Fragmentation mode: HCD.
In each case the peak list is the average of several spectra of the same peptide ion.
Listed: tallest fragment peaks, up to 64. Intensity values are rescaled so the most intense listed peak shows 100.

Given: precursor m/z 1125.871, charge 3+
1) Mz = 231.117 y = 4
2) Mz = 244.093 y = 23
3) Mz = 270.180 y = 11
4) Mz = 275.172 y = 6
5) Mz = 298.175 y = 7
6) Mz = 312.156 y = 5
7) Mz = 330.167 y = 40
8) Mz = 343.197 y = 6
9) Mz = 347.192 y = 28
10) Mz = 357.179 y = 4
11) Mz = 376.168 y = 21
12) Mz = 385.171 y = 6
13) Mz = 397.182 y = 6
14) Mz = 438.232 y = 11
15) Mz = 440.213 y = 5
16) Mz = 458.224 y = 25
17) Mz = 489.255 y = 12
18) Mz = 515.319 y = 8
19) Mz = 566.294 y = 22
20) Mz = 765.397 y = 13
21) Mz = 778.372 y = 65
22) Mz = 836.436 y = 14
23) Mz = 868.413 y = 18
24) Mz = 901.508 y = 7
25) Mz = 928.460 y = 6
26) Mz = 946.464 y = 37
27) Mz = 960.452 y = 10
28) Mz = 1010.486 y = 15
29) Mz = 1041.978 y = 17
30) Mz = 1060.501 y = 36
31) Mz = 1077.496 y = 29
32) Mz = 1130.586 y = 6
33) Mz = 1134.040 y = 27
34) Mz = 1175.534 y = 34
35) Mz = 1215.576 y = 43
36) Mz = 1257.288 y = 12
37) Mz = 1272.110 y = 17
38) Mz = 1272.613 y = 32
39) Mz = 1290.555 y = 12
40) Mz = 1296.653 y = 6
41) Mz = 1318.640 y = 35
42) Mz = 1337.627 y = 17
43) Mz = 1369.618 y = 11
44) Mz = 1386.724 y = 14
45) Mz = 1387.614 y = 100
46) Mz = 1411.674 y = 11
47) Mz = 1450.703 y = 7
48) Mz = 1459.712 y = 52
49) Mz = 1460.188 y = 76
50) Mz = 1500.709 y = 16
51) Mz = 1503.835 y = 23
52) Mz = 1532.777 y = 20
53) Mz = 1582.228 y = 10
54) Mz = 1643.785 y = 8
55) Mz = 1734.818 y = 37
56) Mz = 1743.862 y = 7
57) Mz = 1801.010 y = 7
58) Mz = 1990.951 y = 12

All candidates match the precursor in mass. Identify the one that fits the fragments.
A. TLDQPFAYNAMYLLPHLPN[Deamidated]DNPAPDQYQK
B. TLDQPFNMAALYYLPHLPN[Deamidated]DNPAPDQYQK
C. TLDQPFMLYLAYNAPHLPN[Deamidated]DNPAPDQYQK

Candidate C. Tally of matched b and y ions: 16 for A, 16 for B and 21 for C.

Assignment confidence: 98%
Fragment ions: DQ internal 244.093; y2+ 275.172; b3-H2O+ 312.156; b3+ 330.167; LDQ internal 357.179; PFM internal 376.168; y3+ 438.232; b4-H2O+ 440.213; b4+ 458.224; PFML internal 489.255; y4+ 566.294; PFMLYL internal 765.397; y6+ 778.372; b8-H2O+ 928.460; b8+ 946.464; y17++ 960.452; y18++ 1041.978; y9+ 1060.501; y19++ 1077.496; y20++ 1134.040; y10+ 1175.534; b21++ 1215.576; y22++ 1272.110; y22++ M+1 1272.613; y11+ 1290.555; y23++ 1337.627; y12-H2O+ 1369.618; y12+ 1387.614; y25-H2O++ 1450.703; y25++ 1459.712; y13+ 1500.709; y15+ 1734.818